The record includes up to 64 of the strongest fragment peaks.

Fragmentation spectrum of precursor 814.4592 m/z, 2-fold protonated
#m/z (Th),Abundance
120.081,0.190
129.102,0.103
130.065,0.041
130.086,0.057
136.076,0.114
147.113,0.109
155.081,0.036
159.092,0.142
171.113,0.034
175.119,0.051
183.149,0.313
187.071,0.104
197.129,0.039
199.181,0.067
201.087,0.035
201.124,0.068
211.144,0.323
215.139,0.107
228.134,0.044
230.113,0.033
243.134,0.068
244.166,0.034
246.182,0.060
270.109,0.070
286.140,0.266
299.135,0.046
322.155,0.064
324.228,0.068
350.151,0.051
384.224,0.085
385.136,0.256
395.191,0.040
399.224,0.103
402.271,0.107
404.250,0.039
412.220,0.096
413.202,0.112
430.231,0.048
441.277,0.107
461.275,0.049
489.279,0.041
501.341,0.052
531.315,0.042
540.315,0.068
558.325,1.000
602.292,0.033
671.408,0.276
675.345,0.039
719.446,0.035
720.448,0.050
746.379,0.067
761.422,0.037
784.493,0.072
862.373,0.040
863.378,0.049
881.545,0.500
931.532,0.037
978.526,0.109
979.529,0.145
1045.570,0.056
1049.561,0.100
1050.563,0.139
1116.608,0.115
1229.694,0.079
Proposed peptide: DAVIIANGLMVAEALK
How sure: 90%
Error: +1.5 ppm
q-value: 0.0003
From protein: Transketolase family protein (GQ588_14210, A0A857DK10)
Location: 200-215
Measured neutral mass: 1626.904 Da
Stretches of unproven order: D1-A2, G8-L9, M10-V11, A12-L15
Peaks accounted for: y1-H2O at 129.102 | y1-NH3 at 130.086 | y1 at 147.113 | b2 at 187.071 | b3 at 286.140 | b4 at 399.224 | y5 at 531.315 | y7 at 761.422 | y9 at 931.532 | y10 at 1045.570 | y11 at 1116.608 | y12 at 1229.694

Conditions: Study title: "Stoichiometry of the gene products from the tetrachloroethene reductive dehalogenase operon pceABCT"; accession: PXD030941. Sample origin: Dehalobacter restrictus. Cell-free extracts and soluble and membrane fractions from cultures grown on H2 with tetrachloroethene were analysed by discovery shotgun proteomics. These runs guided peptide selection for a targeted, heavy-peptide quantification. Sonication lysis, ultracentrifugation into soluble and membrane fractions, RapiGest, reduction/alkylation, Trypsin/LysC digestion, C18 stage tip; nanoLC C18 150 min gradient on Orbitrap Exploris 480, DDA top10 HCD. Protease used: trypsin. Note that the data were acquired on Orbitrap Exploris 480 with HCD fragmentation.